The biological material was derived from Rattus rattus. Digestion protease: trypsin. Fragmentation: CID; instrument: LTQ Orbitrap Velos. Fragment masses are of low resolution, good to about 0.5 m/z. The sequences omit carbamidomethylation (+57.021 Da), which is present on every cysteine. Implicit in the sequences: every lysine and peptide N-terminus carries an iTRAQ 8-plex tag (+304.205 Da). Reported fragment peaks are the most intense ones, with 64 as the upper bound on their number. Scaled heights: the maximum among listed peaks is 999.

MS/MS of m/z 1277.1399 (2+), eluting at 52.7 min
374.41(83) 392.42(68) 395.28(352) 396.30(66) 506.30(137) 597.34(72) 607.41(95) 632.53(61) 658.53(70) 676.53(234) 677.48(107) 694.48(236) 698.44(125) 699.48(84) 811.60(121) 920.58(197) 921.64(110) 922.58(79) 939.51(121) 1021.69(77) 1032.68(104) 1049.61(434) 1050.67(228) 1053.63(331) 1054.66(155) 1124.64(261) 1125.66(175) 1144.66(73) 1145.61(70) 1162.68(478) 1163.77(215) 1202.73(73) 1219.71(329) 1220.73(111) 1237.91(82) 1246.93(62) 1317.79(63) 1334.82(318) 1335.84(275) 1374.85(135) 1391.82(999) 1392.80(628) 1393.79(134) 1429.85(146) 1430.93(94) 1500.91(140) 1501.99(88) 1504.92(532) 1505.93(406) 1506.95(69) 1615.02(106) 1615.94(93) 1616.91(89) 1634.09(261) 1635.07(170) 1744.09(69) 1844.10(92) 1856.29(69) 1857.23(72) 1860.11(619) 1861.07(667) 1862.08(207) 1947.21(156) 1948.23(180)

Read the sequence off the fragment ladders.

The precursor's neutral mass is 2552.265 Da, given m/z 1277.1399 and charge 2+.

y fragments, read from the C-terminus, starting with one water and one proton (19.018):
y 395.28: +376.26 = residues not identified by this step
y 597.34: +202.06 = a gap that fits A + M, or D + S, or T + T (order open)
y 698.44: +101.10 = T
y 811.60: +113.16 = L/I
y 939.51: +127.91 = Q
y 1053.63: +114.12 = N
y 1124.64: +71.01 = A
y 1237.91: +113.27 = L/I
y 1334.82: +96.91 = P
y 1391.82: +57.00 = G
y 1504.92: +113.10 = L/I
y 1634.09: +129.17 = E
y 1860.11: +226.02 = a gap that fits E + P, or L/I + L/I (order open)
y 1947.21: +87.10 = S
Interval from the last y ion to the full peptide (MH+): 606.06 = residues not identified by this step

b series (read from the N-terminus; start 1.007, a proton):
b1 392.42: +391.41 = S with the terminal +304.21
b2 506.30: +113.88 = N
b3 607.41: +101.11 = T
b4 694.48: +87.07 = S
b6 920.58: +226.10 = a gap that fits E + P, or L/I + L/I (order open)
b7 1049.61: +129.03 = E
b8 1162.68: +113.07 = L/I
b9 1219.71: +57.03 = G
b11 1429.85: +210.14 = a gap that fits L/I + P (order open)
b12 1500.91: +71.06 = A
b13 1615.02: +114.11 = N

Reading, N- to C-terminus: SNTS<gap 226.10>ELGPLANQLT<gap 202.06><gap 376.26> (unresolved stretches are given as masses). Leu and Ile weigh the same, so both are written L.

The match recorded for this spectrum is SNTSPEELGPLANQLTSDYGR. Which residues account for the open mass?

- PE: calculated 226.095, observed 226.10
- SD: calculated 202.059, observed 202.06
- YGR: calculated 376.186, observed 376.26
Total: 2552.266 Da calculated, 2552.265 Da from the precursor.

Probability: 0.99
Matched peaks:
395.28  y3
597.34  y5
698.44  y6
811.60  y7
939.51  y8
1053.63  y9
1124.64  y10
1237.91  y11
1334.82  y12
1391.82  y13
1504.92  y14
1634.09  y15
1860.11  y17
1947.21  y18
392.42  b1
506.30  b2
607.41  b3
694.48  b4
920.58  b6
1049.61  b7
1162.68  b8
1219.71  b9
1429.85  b11
1500.91  b12
1615.02  b13
1317.79  y12-NH3
1374.85  y13-NH3
676.53  b4-H2O
1032.68  b7-NH3
1144.66  b8-H2O
1202.73  b9-NH3
1021.69  a7
396.30  y3 isotope
921.64  b6 isotope
1050.67  b7 isotope
1054.66  y9 isotope
1125.66  y10 isotope
1163.77  b8 isotope
1335.84  y12 isotope
1392.80  y13 isotope
1430.93  b11 isotope
1501.99  b12 isotope
1505.93  y14 isotope
1635.07  y15 isotope
1861.07  y17 isotope
1948.23  y18 isotope